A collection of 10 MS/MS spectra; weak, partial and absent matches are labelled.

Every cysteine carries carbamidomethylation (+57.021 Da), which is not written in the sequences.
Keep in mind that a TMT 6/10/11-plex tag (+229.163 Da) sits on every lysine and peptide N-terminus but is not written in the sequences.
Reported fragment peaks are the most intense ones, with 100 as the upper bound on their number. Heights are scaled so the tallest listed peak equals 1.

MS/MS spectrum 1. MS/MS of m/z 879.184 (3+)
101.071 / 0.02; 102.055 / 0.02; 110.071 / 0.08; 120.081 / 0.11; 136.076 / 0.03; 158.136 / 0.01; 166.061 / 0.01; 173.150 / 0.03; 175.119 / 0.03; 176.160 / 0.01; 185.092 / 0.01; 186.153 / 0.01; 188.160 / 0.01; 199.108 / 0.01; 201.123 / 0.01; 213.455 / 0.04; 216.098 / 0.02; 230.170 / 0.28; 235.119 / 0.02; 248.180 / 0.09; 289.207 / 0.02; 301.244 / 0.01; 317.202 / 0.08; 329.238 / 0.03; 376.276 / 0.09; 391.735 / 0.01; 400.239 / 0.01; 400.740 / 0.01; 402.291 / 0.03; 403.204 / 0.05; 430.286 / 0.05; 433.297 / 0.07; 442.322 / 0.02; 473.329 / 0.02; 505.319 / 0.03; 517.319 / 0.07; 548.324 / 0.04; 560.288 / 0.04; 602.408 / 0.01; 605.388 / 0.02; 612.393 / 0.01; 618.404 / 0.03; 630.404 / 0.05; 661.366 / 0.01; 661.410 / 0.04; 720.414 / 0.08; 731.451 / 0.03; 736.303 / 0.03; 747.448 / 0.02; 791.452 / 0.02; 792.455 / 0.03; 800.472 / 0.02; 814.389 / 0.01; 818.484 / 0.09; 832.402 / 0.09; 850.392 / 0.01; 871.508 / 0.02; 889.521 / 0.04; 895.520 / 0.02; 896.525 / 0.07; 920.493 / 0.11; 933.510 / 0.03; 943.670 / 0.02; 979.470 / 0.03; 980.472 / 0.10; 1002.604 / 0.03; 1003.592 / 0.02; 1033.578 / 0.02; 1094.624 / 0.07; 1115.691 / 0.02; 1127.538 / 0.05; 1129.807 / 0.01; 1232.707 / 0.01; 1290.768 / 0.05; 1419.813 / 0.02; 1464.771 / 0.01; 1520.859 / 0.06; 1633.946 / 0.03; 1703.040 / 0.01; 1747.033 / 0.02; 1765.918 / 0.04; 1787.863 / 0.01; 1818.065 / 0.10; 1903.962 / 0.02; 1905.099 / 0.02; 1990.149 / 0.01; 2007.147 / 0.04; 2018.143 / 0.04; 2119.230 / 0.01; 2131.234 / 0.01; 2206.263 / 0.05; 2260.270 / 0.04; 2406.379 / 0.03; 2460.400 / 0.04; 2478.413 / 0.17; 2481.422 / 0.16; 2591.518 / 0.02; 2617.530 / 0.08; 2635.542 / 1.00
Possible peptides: {"SISITSALLTEKDAELEK": "high, 99%"}
Marked peaks: {"y1": 376.276, "y2": 505.319, "y3": 618.404, "y4": 747.448, "y6": 933.510, "y7": 1290.768, "y8": 1419.813, "y9": 1520.859, "y10": 1633.946, "y11": 1747.033, "y13": 1905.099, "y15": 2119.230, "y16": 2206.263, "b1": 317.202, "b2": 430.286, "b3": 517.319, "b4": 630.404, "b5": 731.451, "b6": 818.484, "b7": 889.521, "b8": 1002.604, "b9": 1115.691, "b12": 1703.040, "b13": 1818.065, "b15": 2018.143, "b16": 2131.234, "b17": 2260.270, "y5-H2O++": 400.740, "y16-H2O++": 1094.624, "b4-H2O": 612.393, "b6-H2O": 800.472, "b7-H2O": 871.508, "a1": 289.207, "a2": 402.291, "a4": 602.408, "a15": 1990.149, "precursor": 2635.542, "imm. E": 102.055, "tag ion": 230.170}

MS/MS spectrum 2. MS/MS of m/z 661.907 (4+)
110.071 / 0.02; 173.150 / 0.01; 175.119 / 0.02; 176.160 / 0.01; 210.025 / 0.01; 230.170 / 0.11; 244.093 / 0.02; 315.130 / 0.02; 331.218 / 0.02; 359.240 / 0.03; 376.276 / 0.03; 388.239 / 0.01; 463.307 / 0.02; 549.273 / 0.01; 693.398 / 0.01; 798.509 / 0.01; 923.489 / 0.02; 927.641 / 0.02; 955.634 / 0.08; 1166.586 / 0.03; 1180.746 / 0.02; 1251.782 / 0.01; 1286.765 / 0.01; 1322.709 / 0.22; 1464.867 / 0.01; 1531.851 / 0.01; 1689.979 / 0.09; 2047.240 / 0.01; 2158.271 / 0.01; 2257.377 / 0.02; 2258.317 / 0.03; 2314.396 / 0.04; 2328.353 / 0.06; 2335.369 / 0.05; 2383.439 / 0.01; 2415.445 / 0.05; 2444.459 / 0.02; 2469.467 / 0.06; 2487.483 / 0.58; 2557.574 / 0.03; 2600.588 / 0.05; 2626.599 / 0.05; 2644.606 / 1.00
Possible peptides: {"TGPIKPQAIKTEETKS": "fairly high, 90%"}
Marked peaks: {"y2": 463.307, "y4": 693.398, "y6": 923.489, "y9": 1464.867, "y11": 1689.979, "y12": 2047.240, "y14": 2257.377, "y15": 2314.396, "b1": 331.218, "b2": 388.239, "b5": 955.634, "b7": 1180.746, "b8": 1251.782, "a5": 927.641, "precursor": 2644.606, "tag ion": 230.170}

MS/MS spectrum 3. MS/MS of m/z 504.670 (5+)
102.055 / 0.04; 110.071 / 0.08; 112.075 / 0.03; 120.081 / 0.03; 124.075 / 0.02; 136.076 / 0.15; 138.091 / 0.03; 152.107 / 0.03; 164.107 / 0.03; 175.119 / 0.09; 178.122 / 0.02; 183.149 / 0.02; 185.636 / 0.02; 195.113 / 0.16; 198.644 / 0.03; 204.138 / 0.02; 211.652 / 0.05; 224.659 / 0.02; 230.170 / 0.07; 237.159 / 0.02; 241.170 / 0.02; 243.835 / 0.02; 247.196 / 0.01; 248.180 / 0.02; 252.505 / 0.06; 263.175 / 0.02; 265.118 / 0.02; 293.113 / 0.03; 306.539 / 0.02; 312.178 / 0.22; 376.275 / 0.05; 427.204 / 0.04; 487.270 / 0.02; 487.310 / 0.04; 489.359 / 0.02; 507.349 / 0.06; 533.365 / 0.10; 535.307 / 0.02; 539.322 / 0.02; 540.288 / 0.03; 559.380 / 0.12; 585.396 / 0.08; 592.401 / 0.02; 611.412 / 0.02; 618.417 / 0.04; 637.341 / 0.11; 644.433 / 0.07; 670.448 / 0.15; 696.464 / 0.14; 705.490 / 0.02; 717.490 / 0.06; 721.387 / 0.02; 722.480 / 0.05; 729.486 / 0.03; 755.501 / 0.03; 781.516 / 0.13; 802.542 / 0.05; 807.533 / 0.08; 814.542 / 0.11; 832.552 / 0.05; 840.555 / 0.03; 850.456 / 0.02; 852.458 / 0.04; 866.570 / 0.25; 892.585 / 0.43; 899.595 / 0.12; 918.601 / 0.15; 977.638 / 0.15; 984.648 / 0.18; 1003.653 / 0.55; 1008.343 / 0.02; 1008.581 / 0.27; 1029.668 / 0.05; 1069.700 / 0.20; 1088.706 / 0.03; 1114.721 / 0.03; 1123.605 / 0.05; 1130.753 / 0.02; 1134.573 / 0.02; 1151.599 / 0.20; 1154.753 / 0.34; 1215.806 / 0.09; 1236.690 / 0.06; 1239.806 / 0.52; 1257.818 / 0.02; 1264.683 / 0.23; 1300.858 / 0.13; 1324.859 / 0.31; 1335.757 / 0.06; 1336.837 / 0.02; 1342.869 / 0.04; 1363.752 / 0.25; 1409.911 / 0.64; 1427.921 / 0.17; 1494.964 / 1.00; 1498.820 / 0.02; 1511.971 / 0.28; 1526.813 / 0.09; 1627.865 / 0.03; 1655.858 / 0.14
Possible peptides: {"EGAIHREELVYELNPLDHR": "high, 99%"}
Marked peaks: {"y1": 175.119, "y2": 312.178, "y3": 427.204, "y4": 540.288, "y5": 637.341, "b3": 487.270, "b8": 1151.599, "b9": 1264.683, "b10": 1363.752, "b11": 1526.813, "b12": 1655.858, "b8-NH3": 1134.573, "a8": 1123.605, "a9": 1236.690, "a10": 1335.757, "a11": 1498.820, "a12": 1627.865, "imm. E": 102.055, "imm. H": 110.071, "imm. Y": 136.076, "tag ion": 230.170}

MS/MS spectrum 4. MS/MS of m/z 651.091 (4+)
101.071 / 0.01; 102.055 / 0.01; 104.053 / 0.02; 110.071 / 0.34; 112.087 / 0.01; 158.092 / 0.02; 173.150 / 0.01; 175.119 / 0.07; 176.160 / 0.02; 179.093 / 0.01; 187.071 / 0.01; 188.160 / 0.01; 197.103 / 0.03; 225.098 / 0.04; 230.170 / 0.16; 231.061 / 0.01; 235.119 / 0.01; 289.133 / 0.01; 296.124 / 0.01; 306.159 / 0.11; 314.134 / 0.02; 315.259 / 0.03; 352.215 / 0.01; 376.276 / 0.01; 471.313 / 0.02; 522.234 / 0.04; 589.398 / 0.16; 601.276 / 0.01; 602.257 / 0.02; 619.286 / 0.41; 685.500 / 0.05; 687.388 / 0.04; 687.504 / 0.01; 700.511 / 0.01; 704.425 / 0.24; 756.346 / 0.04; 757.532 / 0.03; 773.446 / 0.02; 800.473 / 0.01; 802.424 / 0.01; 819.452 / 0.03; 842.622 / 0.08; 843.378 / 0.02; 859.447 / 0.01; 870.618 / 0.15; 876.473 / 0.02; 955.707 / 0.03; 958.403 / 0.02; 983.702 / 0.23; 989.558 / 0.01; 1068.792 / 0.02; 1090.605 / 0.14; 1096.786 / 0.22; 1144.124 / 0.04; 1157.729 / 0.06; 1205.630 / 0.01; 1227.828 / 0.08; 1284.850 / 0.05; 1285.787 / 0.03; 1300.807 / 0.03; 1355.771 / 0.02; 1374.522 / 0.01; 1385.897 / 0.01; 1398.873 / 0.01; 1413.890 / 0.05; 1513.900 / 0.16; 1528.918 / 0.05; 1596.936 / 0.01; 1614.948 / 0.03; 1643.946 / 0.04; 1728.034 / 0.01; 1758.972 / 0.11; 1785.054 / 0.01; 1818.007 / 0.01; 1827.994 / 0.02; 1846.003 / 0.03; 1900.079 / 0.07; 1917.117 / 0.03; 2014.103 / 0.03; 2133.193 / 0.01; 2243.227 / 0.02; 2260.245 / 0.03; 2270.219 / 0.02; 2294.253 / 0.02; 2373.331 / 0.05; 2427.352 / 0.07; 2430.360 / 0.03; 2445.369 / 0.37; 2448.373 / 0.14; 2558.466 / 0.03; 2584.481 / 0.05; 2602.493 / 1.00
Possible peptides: {"LKGIIIMGEDDDSHPSEMR": "high, 99%"}
Marked peaks: {"y1": 175.119, "y2": 306.159, "y4": 522.234, "y5": 619.286, "y6": 756.346, "y7": 843.378, "y8": 958.403, "y12": 1374.522, "b2": 700.511, "b3": 757.532, "b4": 870.618, "b5": 983.702, "b6": 1096.786, "b7": 1227.828, "b8": 1284.850, "b9": 1413.890, "b10": 1528.918, "b11": 1643.946, "b12": 1758.972, "b13": 1846.003, "y1-NH3": 158.092, "y2-NH3": 289.133, "y5-H2O": 601.276, "y5-NH3": 602.257, "b13-H2O": 1827.994, "a1": 315.259, "a4": 842.622, "a5": 955.707, "a6": 1068.792, "a9": 1385.897, "a13": 1818.007, "internal PSE-H2O": 296.124, "internal PSE": 314.134, "imm. E": 102.055, "imm. M": 104.053, "imm. H": 110.071, "imm. R-NH3": 112.087, "tag ion": 230.170}

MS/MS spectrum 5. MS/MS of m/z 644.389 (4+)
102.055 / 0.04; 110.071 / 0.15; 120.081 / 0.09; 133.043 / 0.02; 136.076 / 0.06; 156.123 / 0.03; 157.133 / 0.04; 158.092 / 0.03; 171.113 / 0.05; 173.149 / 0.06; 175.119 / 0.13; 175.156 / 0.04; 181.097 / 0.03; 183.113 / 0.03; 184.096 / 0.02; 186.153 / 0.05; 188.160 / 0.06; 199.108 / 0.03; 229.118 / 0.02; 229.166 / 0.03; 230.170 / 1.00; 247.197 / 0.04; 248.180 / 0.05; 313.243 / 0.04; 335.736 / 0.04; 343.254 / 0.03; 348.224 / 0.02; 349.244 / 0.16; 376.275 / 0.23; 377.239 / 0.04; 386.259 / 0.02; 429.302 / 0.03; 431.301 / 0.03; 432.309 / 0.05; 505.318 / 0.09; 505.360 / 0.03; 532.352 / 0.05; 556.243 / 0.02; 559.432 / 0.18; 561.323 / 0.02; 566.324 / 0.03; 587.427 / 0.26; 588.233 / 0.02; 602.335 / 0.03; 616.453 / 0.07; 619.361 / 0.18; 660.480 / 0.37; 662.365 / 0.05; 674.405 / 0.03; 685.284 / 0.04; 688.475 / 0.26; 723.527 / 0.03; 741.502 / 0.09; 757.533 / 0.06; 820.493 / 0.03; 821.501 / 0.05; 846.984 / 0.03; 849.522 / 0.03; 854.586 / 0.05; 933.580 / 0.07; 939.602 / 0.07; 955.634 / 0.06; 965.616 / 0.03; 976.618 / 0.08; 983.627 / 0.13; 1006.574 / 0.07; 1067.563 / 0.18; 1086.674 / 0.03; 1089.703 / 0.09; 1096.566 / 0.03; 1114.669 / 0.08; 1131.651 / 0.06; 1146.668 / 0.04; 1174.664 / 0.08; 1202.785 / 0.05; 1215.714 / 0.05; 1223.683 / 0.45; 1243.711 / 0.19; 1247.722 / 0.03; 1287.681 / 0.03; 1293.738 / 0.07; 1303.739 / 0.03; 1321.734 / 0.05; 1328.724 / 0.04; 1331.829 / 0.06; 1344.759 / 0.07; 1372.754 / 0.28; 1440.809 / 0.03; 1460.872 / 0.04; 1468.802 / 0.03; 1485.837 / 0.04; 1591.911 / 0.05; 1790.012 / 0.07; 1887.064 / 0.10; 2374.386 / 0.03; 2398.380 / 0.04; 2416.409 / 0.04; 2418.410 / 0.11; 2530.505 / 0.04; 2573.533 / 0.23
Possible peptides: {"KTPPTMEEILKNEK": "high, 99%"}
Marked peaks: {"y1": 376.275, "y2": 505.318, "y3": 619.361, "y4": 976.618, "y5": 1089.703, "y6": 1202.785, "y7": 1331.829, "y8": 1460.872, "y9": 1591.911, "y10++": 846.984, "y11": 1790.012, "y12": 1887.064, "b1": 587.427, "b2": 688.475, "b5": 983.627, "b6": 1114.669, "b7": 1243.711, "b8": 1372.754, "b9": 1485.837, "y3-NH3": 602.335, "b2-H2O++": 335.736, "b5-H2O": 965.616, "b9-NH3": 1468.802, "a1": 559.432, "a2": 660.480, "a3": 757.533, "a5": 955.634, "a6": 1086.674, "a7": 1215.714, "a8": 1344.759, "internal PPTME": 556.243, "internal PTMEE": 588.233, "internal PPTMEE": 685.284, "imm. E": 102.055, "tag ion": 230.170}

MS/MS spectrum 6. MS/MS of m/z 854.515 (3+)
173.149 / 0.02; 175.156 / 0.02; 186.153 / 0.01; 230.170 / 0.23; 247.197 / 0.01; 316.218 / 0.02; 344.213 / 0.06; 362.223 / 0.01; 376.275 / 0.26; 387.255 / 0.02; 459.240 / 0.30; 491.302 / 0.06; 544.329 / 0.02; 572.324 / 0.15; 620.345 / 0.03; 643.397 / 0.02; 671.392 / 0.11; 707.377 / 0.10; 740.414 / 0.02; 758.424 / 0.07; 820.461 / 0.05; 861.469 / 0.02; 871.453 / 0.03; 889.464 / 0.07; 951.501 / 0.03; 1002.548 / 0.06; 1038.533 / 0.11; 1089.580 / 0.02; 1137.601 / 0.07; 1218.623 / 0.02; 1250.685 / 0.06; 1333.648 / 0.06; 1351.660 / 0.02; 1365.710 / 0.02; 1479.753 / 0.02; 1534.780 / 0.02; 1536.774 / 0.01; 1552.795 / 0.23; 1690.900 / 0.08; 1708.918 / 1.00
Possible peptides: {"LTMQITALNENLGTVKK": "low, 60%", "none of these": "low, 40%"}
Marked peaks: {"y1": 376.275, "tag ion": 230.170}

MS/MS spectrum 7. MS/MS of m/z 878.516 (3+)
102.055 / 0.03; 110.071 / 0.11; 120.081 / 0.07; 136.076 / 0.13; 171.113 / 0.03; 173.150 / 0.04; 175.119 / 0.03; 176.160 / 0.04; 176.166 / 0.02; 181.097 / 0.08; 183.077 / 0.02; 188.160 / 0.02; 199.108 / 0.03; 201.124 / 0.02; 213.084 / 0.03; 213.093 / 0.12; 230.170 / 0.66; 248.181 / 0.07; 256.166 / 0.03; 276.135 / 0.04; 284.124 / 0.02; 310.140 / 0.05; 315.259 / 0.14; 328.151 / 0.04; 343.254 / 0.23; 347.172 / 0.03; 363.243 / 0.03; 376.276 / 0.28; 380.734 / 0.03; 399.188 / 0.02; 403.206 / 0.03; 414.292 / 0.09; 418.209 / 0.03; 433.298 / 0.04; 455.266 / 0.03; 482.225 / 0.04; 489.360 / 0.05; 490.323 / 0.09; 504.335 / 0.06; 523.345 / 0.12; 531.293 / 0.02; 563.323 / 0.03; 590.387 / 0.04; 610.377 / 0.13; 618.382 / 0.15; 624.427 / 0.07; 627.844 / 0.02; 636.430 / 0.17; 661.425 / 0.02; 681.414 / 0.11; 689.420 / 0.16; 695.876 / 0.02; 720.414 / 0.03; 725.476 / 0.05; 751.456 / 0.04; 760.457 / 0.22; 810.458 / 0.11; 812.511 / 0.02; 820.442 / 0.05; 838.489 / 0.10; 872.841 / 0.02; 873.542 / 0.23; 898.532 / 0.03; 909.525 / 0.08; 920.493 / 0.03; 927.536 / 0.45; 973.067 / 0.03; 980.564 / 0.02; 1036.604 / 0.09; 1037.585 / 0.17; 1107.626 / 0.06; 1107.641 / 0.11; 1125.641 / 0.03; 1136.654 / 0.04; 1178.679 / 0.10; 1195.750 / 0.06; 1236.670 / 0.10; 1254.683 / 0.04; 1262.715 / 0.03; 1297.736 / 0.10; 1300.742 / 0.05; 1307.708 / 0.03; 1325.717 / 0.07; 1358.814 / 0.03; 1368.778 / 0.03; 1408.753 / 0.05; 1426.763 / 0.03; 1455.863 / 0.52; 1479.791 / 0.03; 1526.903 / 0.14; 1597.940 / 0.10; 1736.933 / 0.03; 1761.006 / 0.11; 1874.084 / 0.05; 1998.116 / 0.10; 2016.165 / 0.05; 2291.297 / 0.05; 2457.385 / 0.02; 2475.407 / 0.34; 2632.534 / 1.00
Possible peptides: {"IFQAALYAAPYKSDFLK": "high, 99%"}
Marked peaks: {"y1": 376.276, "y2": 489.360, "y3": 636.430, "y4": 751.456, "y5": 838.489, "y6": 1195.750, "y7": 1358.814, "y8": 1455.863, "y9": 1526.903, "y10": 1597.940, "y11": 1761.006, "y12": 1874.084, "y13++": 973.067, "y14": 2016.165, "y16": 2291.297, "b1": 343.254, "b2": 490.323, "b3": 618.382, "b4": 689.420, "b5": 760.457, "b6": 873.542, "b7": 1036.604, "b8": 1107.641, "b9": 1178.679, "b12++": 898.532, "b14": 1998.116, "a1": 315.259, "a3": 590.387, "a4": 661.425, "precursor-NH3+++": 872.841, "internal AAL": 256.166, "internal FQA": 347.172, "internal FQAA": 418.209, "internal PYKSD": 820.442, "imm. F": 120.081, "imm. Y": 136.076, "tag ion": 230.170}

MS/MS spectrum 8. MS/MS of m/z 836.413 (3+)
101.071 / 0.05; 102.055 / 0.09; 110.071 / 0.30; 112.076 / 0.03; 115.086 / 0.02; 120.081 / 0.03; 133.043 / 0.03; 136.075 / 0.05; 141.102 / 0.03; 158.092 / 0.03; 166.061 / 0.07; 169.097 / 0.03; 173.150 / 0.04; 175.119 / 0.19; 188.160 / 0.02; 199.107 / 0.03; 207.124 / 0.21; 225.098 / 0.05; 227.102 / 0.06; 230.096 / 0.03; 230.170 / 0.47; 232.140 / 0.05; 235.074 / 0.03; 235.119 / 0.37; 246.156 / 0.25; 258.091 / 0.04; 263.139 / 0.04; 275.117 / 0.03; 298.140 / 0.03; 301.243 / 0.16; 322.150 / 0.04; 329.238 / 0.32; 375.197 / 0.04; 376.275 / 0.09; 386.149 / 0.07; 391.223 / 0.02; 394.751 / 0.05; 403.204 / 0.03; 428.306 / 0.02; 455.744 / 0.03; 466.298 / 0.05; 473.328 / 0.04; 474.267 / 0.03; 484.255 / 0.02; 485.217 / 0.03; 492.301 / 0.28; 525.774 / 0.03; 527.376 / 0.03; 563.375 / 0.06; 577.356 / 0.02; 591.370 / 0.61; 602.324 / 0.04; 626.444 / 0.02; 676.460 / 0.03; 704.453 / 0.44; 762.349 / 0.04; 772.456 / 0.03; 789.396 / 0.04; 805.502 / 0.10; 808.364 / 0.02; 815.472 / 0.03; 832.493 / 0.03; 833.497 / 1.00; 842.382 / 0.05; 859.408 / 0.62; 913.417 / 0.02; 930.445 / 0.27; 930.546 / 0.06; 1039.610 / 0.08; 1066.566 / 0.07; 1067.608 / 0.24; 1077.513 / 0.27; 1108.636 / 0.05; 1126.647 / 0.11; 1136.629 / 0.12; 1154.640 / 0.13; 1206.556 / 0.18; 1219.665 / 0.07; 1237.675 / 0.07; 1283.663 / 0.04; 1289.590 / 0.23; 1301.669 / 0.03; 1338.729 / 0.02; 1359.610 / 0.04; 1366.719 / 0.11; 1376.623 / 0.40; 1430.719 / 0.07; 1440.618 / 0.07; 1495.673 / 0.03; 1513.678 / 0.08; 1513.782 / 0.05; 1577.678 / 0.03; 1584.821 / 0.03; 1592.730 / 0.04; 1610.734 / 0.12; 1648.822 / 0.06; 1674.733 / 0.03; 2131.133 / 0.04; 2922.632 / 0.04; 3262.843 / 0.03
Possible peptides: {"VYVIEPHSM[+15.9949]EFAPCQVEAR": "high, 99%"}
Marked peaks: {"y1": 175.119, "y2": 246.156, "y3": 375.197, "y4": 474.267, "y5": 602.324, "y6": 762.349, "y7": 859.408, "y8": 930.445, "y9": 1077.513, "y10": 1206.556, "y12": 1440.618, "y13": 1577.678, "y14": 1674.733, "b1": 329.238, "b2": 492.301, "b3": 591.370, "b4": 704.453, "b5": 833.497, "b6": 930.546, "b7": 1067.608, "b8": 1154.640, "b9": 1301.669, "b10": 1430.719, "b11++": 789.396, "b12": 1648.822, "y1-NH3": 158.092, "y7-NH3": 842.382, "y8-NH3": 913.417, "y11-CH4SO": 1289.590, "y12-CH4SO": 1376.623, "y13-CH4SO": 1513.678, "y14-CH4SO": 1610.734, "b8-H2O": 1136.629, "b9-CH4SO": 1237.675, "b9-H2O": 1283.663, "b10-CH4SO": 1366.719, "b11-CH4SO": 1513.782, "b12-CH4SO": 1584.821, "a1": 301.243, "a3": 563.375, "a4": 676.460, "a5": 805.502, "a7": 1039.610, "a8": 1126.647, "internal AP-CO": 141.102, "internal AP": 169.097, "internal EP-CO": 199.107, "internal PH-CO": 207.124, "internal HS": 225.098, "internal EP": 227.102, "internal PC-CO": 230.096, "internal SM[+15.9949]": 235.074, "internal PH": 235.119, "internal PC": 258.091, "internal YV": 263.139, "internal PHS": 322.150, "internal PCQ": 386.149, "internal PCQV": 485.217, "imm. Q": 101.071, "imm. E": 102.055, "imm. H": 110.071, "imm. F": 120.081, "imm. C(cam)": 133.043, "imm. Y": 136.075, "tag ion": 230.170}

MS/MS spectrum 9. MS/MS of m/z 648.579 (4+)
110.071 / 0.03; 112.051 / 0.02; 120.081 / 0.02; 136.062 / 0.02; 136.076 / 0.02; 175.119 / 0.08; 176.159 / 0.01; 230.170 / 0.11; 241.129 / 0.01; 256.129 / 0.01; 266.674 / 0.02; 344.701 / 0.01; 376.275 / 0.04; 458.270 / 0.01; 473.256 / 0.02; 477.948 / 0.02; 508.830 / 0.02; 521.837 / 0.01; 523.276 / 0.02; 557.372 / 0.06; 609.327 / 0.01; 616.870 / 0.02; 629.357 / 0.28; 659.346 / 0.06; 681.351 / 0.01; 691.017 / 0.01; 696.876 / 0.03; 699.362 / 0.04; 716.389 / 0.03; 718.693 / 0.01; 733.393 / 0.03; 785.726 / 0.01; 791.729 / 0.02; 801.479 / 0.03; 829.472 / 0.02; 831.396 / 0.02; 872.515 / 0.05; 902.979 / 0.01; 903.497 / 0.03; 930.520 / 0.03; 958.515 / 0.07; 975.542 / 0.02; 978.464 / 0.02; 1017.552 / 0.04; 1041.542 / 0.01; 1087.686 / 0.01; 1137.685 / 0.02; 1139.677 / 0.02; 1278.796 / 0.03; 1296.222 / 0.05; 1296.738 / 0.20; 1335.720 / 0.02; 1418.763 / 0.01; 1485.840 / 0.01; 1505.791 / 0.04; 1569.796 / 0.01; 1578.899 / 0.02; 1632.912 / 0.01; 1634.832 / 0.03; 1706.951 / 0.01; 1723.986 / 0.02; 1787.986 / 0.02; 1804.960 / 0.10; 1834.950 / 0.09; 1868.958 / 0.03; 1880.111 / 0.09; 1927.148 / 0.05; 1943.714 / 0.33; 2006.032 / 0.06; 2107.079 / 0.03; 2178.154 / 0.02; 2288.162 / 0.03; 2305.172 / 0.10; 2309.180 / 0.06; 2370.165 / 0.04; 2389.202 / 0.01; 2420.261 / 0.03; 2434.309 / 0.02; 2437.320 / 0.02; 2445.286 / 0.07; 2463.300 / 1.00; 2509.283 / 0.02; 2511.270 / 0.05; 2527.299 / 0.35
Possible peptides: {"RQDSLESM[+15.9949]KFGDSNTVM[+15.9949]R": "fairly high, 90%"}
Marked peaks: {"y1": 175.119, "b3": 629.357, "b4": 716.389, "b5": 829.472, "b6": 958.515, "b7++": 523.276, "b12": 1868.958, "y4-CH4SO": 458.270, "y6-CH4SO": 659.346, "y8-CH4SO": 831.396, "y9-CH4SO": 978.464, "y10-CH4SO": 1335.720, "y12-CH4SO": 1569.796, "b4-NH3": 699.362, "b9-CH4SO": 1485.840, "b10-CH4SO": 1632.912, "b12-CH4SO": 1804.960, "b14-CH4SO": 2006.032, "b15-CH4SO": 2107.079, "a5": 801.479, "a6": 930.520, "imm. F": 120.081, "tag ion": 230.170}

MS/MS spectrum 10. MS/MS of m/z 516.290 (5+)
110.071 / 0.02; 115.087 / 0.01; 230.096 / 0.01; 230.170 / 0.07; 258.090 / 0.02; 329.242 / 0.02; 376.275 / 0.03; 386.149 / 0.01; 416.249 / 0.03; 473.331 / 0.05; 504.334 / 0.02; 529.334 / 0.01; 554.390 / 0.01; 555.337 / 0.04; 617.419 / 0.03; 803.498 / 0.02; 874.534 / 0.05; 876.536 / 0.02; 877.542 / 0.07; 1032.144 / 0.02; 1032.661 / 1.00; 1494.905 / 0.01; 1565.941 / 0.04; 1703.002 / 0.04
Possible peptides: {"VPEPCQPKVPEPCQPK": "fairly high, 90%"}
Marked peaks: {"y1": 376.275, "y2": 473.331, "b1": 329.242, "b3": 555.337, "tag ion": 230.170}

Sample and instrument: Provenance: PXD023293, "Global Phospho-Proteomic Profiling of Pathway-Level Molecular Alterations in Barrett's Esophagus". The sample originates from Homo sapiens. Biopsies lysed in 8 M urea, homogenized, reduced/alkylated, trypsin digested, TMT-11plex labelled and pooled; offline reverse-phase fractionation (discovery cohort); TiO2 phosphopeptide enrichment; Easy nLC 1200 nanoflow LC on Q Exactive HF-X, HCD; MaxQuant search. The peptides come from proteins digested with trypsin. Instrument: Q Exactive HF-X. Multiply charged fragments may be listed at their singly charged m/z, since the data were charge-deconvoluted.